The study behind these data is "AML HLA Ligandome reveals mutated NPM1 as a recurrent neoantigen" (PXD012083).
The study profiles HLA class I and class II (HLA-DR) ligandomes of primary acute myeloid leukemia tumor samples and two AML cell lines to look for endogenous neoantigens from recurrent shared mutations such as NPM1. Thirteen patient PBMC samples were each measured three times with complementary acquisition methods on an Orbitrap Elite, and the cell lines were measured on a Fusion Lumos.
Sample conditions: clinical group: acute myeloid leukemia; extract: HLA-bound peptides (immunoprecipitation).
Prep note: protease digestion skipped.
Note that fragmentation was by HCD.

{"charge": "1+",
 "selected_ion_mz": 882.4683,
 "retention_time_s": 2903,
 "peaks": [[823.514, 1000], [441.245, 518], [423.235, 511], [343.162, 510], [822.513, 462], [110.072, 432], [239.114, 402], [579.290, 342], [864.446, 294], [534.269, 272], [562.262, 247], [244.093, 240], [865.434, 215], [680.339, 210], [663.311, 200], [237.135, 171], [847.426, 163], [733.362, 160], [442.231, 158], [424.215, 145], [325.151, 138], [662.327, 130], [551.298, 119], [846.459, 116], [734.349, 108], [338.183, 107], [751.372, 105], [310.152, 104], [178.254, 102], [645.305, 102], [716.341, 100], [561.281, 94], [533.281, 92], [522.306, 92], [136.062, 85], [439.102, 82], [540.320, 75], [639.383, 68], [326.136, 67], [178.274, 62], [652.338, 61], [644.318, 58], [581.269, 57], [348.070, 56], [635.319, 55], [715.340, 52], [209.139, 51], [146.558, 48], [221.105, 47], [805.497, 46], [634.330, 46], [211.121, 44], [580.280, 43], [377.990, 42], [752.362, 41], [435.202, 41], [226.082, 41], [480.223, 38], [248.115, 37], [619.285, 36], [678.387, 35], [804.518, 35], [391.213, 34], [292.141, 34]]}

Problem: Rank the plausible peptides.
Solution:
1) QDVVHTAL: confident

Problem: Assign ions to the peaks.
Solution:
- 441.245: y4+
- 423.235: y4-H2O+
- 343.162: b3+
- 110.072: imm H
- 239.114: int. HT
- 579.290: b5+
- 562.262: b5-NH3+
- 244.093: b2+
- 865.434: precursor-NH3+
- 680.339: b6+
- 663.311: b6-NH3+
- 237.135: int. VH
- 733.362: b7-H2O+
- 442.231: b4+
- 424.215: b4-H2O+
- 662.327: b6-H2O+
- 551.298: a5+
- 734.349: b7-NH3+
- 338.183: int. VHT
- 751.372: b7+
- 310.152: int. HTA
- 561.281: b5-H2O+
- 522.306: y5-H2O+
- 540.320: y5+
- 639.383: y6+
- 652.338: a6+
- 209.139: int. VH-CO
- 221.105: int. HT-H2O
- 211.121: int. HT-CO
- 292.141: int. HTA-H2O

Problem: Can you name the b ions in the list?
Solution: b2, b3, b4, b5, b6 and b7.

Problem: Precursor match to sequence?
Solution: The computed m/z is 882.4680; the error is therefore +0.4 ppm.